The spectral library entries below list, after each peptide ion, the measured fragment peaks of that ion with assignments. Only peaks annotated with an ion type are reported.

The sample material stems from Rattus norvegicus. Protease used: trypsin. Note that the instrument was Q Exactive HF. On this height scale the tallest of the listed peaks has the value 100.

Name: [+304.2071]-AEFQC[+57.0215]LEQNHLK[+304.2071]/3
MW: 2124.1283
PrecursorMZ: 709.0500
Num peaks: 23
110.071 91 imm. H
120.081 22 imm. F
305.214 26 cleaved tag
376.251 18 b1
451.319 100 y1
505.294 52 b2
564.403 73 y2
652.362 49 b3
701.462 51 y3
752.428 10 a4
780.421 78 b4
815.505 21 y4
912.457 17 a5
926.538 18 y5-17
940.451 65 b5
1053.535 16 b6
1072.606 17 y6
1182.578 35 b7
1310.637 15 b8
1345.723 12 y8
1424.678 21 b9
1533.739 9 a10
1561.736 11 b10
How sure: high

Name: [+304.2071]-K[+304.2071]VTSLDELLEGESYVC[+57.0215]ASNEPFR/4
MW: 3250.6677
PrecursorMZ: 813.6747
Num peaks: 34
136.076 25 imm. Y
175.119 5 y1
187.071 3 EG internal
223.108 3 SY-28 internal
243.134 3 EL internal
251.102 2 SY internal
402.214 4 y3-17
419.241 16 y3
548.284 4 y4
662.327 5 y5
737.517 2 b1
749.358 13 y6
820.396 13 y7
836.584 3 b2
937.634 4 b3
980.426 29 y8
1024.666 6 b4
1079.495 13 y9
1137.750 10 b5
1242.559 4 y10
1252.778 33 b6
1329.591 4 y11
1353.826 7 a7
1381.820 99 b7
1466.911 8 a8
1476.896 4 b8-18
1494.904 100 b8
1579.994 2 a9
1607.989 37 b9
1737.031 25 b10
1794.053 10 b11
1923.095 7 b12
1992.117 14 b13-18
2010.128 6 b13
How sure: high

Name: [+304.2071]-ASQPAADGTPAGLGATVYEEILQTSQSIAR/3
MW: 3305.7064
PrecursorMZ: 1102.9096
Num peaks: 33
175.119 16 y1
226.119 25 QP internal
246.156 18 y2
339.203 11 PAGL internal
376.251 13 b1
422.156 11 YEE internal
446.272 21 y4
574.331 14 y5
591.342 88 b3
661.363 35 y6
759.432 56 b5
762.410 59 y7
830.469 71 b6
873.445 10 y8-17
890.469 73 y8
945.496 32 b7
1003.554 75 y9
1085.554 33 b9-18
1116.637 34 y10
1245.681 38 y11
1253.645 15 b11-18
1271.656 29 b11
1310.666 17 b12-18
1328.677 26 b12
1374.722 43 y12
1441.761 28 b13
1498.782 12 b14
1537.786 100 y13
1569.818 10 b15
1636.853 24 y14
1737.902 25 y15
1751.925 12 b17-18
1865.960 23 y17
How sure: high

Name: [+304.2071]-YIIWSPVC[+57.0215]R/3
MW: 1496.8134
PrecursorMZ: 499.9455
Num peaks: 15
159.092 46 imm. W
175.119 13 y1
284.160 13 SPV internal
305.214 14 cleaved tag
318.123 10 y2-17
440.283 55 a1
514.244 8 y4-17
531.271 53 y4
553.367 38 a2
581.362 100 b2
618.303 52 y5
666.451 7 a3
694.447 36 b3
804.382 68 y6
917.465 12 y7
How sure: high